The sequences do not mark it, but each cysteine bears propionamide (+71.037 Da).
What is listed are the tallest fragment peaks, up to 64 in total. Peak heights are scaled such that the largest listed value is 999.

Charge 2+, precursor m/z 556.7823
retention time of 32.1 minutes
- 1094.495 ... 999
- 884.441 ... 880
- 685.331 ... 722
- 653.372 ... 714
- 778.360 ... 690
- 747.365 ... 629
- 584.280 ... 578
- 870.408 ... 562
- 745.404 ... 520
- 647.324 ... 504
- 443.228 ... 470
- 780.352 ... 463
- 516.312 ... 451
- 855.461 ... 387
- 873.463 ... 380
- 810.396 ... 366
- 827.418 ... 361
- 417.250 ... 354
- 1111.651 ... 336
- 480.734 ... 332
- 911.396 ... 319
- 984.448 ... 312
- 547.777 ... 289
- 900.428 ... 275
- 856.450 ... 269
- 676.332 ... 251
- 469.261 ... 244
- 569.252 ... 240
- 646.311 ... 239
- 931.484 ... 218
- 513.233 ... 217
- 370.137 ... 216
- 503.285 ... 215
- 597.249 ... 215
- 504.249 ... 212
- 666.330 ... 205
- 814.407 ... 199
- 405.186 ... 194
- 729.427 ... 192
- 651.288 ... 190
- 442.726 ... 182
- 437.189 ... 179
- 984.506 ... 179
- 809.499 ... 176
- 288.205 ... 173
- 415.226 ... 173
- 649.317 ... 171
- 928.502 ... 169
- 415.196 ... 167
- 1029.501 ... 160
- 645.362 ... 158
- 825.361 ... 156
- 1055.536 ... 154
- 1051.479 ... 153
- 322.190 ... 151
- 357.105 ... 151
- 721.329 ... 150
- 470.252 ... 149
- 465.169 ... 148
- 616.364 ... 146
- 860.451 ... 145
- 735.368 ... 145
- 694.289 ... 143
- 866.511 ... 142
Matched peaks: 884.441 = y7, 653.372 = y5, 516.312 = y4, 810.396 = y6-NH3, 827.418 = y6, 417.250 = y3, 547.777 = parent-H2O^2, 569.252 = a5, 597.249 = b5, 442.726 = y7^2, 288.205 = y2, 825.361 = b7
Peptide candidates: {"DLGCHVELR": "99%"}
Formula: C46H77N15O15S | Calculated monoisotopic mass: 1111.5444 Da | Explained intensity: 23% | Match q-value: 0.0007 | Neutral mass: 1111.550 Da | Order taken from the database: D1-L2, L8-R9

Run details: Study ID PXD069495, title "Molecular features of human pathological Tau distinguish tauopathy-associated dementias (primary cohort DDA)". Sample source (organism): Homo sapiens. Sample conditions: material: cerebral cortex; clinical group: chronic traumatic encephalopathy; extract: sarkosyl-insoluble fraction. Digested with trypsin. The instrument used was timsTOF Pro.